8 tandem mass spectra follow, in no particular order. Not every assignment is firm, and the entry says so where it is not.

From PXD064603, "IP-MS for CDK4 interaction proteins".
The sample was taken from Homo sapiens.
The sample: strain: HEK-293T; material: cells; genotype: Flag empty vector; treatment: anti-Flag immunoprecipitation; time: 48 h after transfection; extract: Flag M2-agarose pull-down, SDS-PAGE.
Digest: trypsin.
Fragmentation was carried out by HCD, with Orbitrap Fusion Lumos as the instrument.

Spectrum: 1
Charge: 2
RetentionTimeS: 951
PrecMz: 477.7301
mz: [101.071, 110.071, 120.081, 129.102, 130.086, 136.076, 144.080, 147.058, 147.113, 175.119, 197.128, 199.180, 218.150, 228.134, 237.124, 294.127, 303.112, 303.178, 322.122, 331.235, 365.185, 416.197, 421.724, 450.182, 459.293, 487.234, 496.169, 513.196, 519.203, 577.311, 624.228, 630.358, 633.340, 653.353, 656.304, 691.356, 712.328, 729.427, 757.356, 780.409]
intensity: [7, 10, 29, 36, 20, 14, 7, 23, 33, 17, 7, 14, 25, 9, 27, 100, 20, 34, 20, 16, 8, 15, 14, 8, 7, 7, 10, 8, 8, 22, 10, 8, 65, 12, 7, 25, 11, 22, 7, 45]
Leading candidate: (cam)-MFC(cam)QLAK
Match confidence: likely
Observed mass: 953.446 Da
Fragment ions:
y1-H2O	129.102
y1	147.113
imm. F	120.081
y2	218.150
y1-NH3	130.086
y3	331.235
b3	496.169
b4	624.228
y4	459.293
imm. Q	101.071

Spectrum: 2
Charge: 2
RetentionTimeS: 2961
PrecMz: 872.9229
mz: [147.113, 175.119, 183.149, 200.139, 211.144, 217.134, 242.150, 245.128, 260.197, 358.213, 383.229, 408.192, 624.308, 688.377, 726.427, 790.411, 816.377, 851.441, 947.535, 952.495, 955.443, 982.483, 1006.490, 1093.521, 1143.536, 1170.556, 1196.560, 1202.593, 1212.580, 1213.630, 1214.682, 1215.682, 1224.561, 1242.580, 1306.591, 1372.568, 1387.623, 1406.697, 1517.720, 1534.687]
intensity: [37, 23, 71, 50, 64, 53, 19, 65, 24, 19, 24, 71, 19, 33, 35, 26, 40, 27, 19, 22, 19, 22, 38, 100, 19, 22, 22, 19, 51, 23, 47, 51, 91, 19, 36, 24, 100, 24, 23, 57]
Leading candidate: IPFYMSTDC(cam)E(me)NLLK
Match confidence: very likely
Calculated mass: 1743.8212 Da | Precursor mass error: +5.8 ppm | Bonds covered: 10 of 13 | Observed mass: 1743.831 Da
Fragment ions:
y9	1093.521
y11	1387.623
y10	1224.561
internal-PFY	408.192
a2	183.149
internal-PF	245.128
b2	211.144
y12	1534.687
internal-PF-CO	217.134
y13^2	816.377
y8	1006.490
y1	147.113
y6	790.411
y2	260.197
b11	1372.568
b3	358.213

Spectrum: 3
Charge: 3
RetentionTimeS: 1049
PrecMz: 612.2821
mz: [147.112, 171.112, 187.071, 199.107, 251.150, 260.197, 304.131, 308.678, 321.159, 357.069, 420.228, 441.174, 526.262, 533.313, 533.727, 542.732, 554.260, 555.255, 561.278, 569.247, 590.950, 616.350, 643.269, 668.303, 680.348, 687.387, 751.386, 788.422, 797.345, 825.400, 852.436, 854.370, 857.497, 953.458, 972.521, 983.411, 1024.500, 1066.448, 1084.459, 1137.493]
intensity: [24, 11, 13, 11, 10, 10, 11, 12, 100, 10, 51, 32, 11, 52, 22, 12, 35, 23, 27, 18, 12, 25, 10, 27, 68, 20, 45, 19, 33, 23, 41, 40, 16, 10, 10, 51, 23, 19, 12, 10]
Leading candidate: SSEHINEGETAM(ox)LVC(pam)K
Match confidence: very likely
Calculated mass: 1833.8237 Da | Precursor mass error: +0.4 ppm | Bonds covered: 12 of 15 | Observed mass: 1833.824 Da
Fragment ions:
y2	321.159
y5	680.348
y4	533.313
b9	983.411
y3	420.228
y6	751.386
y7	852.436
b8	854.370
b5	554.260
b7	797.345
b4	441.174
b6	668.303
y5-CH4SO	616.350
y1	147.112
b10-H2O^2	533.727
y6-CH4SO	687.387
b10-H2O	1066.448
b11-H2O^2	569.247
internal-EG	187.071
b10^2	542.732
precursor-CH4SO^3	590.950
b10	1084.459
a5	526.262
y2-NH3	304.131
internal-HI	251.150
b11-H2O	1137.493

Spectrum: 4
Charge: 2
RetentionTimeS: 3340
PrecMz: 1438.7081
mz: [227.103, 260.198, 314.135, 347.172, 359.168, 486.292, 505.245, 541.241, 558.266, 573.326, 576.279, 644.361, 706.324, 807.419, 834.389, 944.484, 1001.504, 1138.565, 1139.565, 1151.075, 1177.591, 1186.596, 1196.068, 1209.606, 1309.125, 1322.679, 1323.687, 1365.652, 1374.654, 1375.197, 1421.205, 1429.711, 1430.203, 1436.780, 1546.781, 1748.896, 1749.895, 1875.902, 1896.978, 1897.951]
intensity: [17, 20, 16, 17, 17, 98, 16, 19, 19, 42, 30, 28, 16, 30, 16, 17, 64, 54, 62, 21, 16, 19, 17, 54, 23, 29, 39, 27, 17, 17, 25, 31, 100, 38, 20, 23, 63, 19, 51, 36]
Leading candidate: AGTFQAFEQFGQ(deam)QLLAHGHYASPEIK
Match confidence: toss-up
Alternatives: AGTFQAFEQFGQQ(deam)LLAHGHYASPEIK, long shot
The site of the modification is ambiguous.
Observed mass: 2875.402 Da
Fragment ions, taking the likeliest candidate:
precursor-NH3^2	1430.203
y4	486.292
y9	1001.504
y16	1749.895
y10 13C	1139.565
y11	1209.606
y10	1138.565
y17	1896.978
y5	573.326
y12 13C	1323.687
precursor-H2O^2	1429.711
b6	576.279
y7	807.419
y12	1322.679
y6	644.361
b25^2	1365.652
b24^2	1309.125
y20^2	1151.075
y14-NH3	1546.781
y2	260.198
y21^2	1186.596
b6-H2O	558.266
b17	1875.902
b22^2	1196.068
y8	944.484
y24^2	1374.654
internal-PE	227.103
internal-FQA	347.172
b4-H2O	359.168
b8-H2O	834.389
b5	505.245
internal-SPE	314.135
y21-H2O^2	1177.591
b7-NH3	706.324

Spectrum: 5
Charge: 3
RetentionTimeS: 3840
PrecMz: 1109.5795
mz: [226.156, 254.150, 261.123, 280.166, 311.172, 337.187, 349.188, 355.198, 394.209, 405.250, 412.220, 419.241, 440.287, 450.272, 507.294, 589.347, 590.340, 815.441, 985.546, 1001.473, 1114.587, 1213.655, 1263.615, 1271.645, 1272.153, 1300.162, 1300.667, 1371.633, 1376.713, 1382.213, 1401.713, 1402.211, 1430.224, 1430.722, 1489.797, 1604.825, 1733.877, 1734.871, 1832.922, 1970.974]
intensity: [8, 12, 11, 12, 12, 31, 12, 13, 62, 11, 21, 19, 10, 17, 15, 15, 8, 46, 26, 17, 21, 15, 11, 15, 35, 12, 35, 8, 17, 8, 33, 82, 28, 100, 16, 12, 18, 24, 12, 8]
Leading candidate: (cam)-GPVTIPYPLFQSHVEDLYVEGLPEGIPFR
Match confidence: long shot
Alternatives: GPVTIPYPLFQSH(cam)VEDLYVEGLPEGIPFR, long shot
The site of the modification is ambiguous.
Observed mass: 3325.717 Da
Fragment ions, taking the likeliest candidate:
y24^2 13C	1402.211
b4-H2O	394.209
y7	815.441
y22^2 13C	1272.153
y24^2	1401.713
y9	985.546
y15 13C	1734.871
y10	1114.587
b4	412.220
y3	419.241
y15	1733.877
y12	1376.713
y13	1489.797
y11	1213.655
y22^2	1271.645
b5-H2O	507.294
y5	589.347
y16	1832.922
b3	311.172
y14	1604.825
internal-PY	261.123

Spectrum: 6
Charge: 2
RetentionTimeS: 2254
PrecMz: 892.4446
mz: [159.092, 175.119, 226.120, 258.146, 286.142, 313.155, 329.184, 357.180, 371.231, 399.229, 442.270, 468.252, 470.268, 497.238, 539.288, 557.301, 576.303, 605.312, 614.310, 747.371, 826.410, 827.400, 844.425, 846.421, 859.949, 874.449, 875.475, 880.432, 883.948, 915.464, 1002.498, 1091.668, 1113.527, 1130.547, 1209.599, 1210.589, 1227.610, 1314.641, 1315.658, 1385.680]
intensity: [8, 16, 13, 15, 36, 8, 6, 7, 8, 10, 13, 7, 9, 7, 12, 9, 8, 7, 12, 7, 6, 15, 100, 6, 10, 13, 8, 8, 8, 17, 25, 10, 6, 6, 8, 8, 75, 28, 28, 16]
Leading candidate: N(deam)GILASPQSAPGNLDNSK
Match confidence: very likely
Calculated mass: 1782.8748 Da | Precursor mass error: -0.1 ppm | Bonds covered: 10 of 17 | Observed mass: 1782.875 Da
Fragment ions:
y8	844.425
y12	1227.610
b3	286.142
y13	1314.641
y10	1002.498
y9	915.464
y14	1385.680
a3	258.146
y8-NH3	827.400
a5	442.270
internal-PQ	226.120
y12^2	614.310
b6-H2O	539.288
b4	399.229
b5	470.268
b6	557.301
y5	576.303
y12-NH3	1210.589
a4	371.231
y12-H2O	1209.599
precursor-NH3^2	883.948
internal-SPQ	313.155
y7	747.371
internal-PGNLD	497.238
y11	1130.547
y11-NH3	1113.527
y8-H2O	826.410

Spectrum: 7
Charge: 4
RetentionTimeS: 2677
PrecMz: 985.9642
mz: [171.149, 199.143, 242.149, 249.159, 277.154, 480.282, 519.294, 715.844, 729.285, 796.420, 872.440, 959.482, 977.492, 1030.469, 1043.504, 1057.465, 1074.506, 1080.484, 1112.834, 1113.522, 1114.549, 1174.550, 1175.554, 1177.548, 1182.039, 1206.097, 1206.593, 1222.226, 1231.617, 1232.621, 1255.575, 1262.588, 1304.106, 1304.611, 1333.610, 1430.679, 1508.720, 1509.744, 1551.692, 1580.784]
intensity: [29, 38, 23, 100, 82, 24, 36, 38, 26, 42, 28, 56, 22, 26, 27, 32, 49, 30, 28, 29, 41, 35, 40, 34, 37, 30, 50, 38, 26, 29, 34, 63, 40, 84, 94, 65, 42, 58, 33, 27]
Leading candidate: LYLQSPHSYEDPYFDDRVHFPASTDYSTQYGLK selected as M+1
Match confidence: very likely
Calculated mass: 3938.8064 Da | Bonds covered: 13 of 32 | Observed mass: 3939.828 Da (M+1 peak)
Fragment ions:
a2	249.159
b11	1333.610
b21^2 13C	1304.611
b2	277.154
b12	1430.679
y11	1262.588
y8	959.482
y9	1074.506
y7	796.420
b21^2	1304.106
y10	1175.554
b12^2	715.844
b19^2	1182.039
b20^2	1255.575
b18^2	1113.522
internal-PHSYED	729.285
y4	480.282
internal-LQ	242.149

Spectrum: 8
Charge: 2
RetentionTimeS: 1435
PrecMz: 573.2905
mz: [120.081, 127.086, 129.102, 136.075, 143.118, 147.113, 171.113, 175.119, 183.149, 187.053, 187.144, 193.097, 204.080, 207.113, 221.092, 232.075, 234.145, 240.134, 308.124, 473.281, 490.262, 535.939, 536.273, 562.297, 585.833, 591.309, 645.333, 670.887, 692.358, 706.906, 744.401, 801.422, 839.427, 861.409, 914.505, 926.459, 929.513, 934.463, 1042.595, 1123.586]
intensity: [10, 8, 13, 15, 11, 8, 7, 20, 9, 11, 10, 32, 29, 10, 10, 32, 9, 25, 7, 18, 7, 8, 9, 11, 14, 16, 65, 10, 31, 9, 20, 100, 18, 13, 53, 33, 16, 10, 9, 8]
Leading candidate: GC(pam)LGVGDNALR
Match confidence: likely
Observed mass: 1144.566 Da
Fragment ions:
y8	801.422
y6	645.333
y9	914.505
b2	232.075
a2	204.080
y1	175.119
y7	744.401
y4	473.281
internal-LG-CO	143.118
internal-LG	171.113